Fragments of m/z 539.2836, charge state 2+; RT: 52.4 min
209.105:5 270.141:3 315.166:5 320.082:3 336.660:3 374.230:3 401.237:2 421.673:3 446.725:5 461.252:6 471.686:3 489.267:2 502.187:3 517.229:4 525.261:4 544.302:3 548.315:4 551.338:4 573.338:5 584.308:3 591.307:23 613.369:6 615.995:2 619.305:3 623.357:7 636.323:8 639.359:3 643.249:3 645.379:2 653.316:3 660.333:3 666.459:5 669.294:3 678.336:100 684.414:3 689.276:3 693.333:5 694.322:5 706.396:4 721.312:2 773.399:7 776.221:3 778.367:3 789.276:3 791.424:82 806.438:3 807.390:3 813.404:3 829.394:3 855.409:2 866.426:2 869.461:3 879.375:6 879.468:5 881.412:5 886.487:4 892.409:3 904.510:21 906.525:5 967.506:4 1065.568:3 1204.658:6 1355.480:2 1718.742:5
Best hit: (ac)-MLLLETGMK (confidence 70%); alternatively something else (confidence 30%)
Precursor neutral mass: 1076.553 Da
Matched peaks: y6 (678.336), y7 (791.424), y8 (904.510), y6-H2O (660.333)

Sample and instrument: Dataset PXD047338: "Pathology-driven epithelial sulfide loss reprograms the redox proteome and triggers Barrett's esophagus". The biological material was derived from Homo sapiens. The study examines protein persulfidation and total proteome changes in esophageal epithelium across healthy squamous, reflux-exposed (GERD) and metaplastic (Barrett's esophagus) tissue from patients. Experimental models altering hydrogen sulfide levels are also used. Conditions of this sample: material: esophageal biopsy. Proteolytic enzyme: trypsin. The mass spectrometer used for acquisition was timsTOF Pro 2.